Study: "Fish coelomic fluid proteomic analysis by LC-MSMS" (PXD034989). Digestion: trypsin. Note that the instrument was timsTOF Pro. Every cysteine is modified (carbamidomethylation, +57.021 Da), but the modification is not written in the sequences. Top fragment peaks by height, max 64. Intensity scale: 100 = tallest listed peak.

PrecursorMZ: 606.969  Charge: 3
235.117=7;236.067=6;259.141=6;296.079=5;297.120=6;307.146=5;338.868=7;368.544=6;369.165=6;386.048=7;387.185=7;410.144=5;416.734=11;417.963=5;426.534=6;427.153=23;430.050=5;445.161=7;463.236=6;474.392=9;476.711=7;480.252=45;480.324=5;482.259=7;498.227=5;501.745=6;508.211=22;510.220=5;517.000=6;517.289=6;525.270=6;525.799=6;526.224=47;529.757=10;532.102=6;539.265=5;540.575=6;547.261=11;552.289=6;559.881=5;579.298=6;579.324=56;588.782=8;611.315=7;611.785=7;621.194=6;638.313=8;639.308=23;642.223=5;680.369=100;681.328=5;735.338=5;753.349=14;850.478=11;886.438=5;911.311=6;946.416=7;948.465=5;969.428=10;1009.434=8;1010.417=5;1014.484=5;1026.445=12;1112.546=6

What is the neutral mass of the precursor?
1817.885 Da, where the mass equals 3 times (m/z − 1.00728).

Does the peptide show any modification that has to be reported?
No, there is none to report.

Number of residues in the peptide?
It has 17 residues.

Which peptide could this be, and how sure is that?
SDHSVINTDGITVFGTR
Match confidence: confident
Lower-ranked matches: nothing close

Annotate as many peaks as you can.
y4 (480.252); y5 (579.324); y6 (680.369); y8 (850.478); b4 (427.153); b5 (526.224); b6 (639.308); b7 (753.349); b9 (969.428); b10 (1026.445); y2-NH3 (259.141); y8-H2O²⁺ (416.734); y9-NH3 (948.465); y10-NH3²⁺ (525.270); b5-H2O (508.211); b7-H2O (735.338); b12-H2O²⁺ (611.785); a5 (498.227); a6 (611.315); int. TDGI (387.185)

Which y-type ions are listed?
y4, y5, y6 and y8.

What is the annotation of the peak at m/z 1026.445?
Peak m/z 1026.445 -> b10: the first 10 residues (SDHSVINTDG), charge 1+.